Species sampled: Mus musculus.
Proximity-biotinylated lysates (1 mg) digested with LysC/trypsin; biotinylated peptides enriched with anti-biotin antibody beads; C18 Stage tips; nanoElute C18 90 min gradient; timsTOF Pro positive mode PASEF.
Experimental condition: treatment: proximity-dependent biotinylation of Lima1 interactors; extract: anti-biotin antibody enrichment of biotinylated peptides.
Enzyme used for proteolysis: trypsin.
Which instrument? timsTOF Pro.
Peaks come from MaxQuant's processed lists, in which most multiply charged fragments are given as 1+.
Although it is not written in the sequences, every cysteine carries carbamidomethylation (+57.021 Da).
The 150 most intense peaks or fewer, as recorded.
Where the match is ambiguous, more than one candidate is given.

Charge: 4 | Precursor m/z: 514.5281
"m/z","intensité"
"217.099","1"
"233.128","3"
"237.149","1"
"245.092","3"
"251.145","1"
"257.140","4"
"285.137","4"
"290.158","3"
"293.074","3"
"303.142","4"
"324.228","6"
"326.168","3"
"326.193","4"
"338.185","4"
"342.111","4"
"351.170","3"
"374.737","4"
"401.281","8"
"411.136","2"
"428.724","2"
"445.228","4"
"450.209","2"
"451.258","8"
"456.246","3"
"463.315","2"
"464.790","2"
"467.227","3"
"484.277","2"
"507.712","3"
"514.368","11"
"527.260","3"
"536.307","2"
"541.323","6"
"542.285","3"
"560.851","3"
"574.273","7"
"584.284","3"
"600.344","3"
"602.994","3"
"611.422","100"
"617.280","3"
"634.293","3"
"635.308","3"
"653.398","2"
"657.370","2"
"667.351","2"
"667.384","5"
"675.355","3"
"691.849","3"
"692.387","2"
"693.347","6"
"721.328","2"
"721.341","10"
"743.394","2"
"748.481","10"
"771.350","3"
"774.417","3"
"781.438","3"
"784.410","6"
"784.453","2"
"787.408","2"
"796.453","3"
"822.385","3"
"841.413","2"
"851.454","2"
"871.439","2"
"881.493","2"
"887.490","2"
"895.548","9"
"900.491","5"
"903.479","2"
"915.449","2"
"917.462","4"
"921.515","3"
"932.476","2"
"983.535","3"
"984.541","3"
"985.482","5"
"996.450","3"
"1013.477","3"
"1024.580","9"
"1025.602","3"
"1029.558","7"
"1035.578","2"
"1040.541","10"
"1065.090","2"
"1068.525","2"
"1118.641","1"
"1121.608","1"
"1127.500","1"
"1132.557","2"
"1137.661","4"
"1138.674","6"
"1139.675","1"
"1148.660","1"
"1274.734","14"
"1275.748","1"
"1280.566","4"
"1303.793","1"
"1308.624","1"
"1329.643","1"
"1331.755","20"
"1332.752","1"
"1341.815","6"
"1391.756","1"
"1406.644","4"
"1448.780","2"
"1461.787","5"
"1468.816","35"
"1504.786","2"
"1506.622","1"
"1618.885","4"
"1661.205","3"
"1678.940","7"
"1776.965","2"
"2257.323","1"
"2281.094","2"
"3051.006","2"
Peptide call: FNDPIHGHIEFHPLLIR (0.99)
Modified residues: none; Theoretical neutral mass: 2054.0850 Da; Precursor error: -0.8 ppm; Intensity explained: 44%; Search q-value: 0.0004; Source protein: Deoxynucleoside triphosphate triphosphohydrolase SAMHD1 (Samhd1, Q60710); Location: 150-166; Neutral mass: 2054.083 Da; Termini: one end was not made by the enzyme
Peaks accounted for: 401.281 y3; 611.422 y5; 748.481 y6; 895.548 y7; 1024.580 y8; 1274.734 y10; 1331.755 y11; 1468.816 y12; 1678.940 y14; 657.370 y11-H2O(2+); 1776.965 y15-NH3; 245.092 b2-NH3; 932.476 b16-NH3(2+); 324.228 internal PLL; 326.168 internal DPI; 445.228 internal IHGH; 527.260 internal HIEF; 542.285 internal PIHGH; 1275.748 y10 iso1; 1332.752 y11 iso1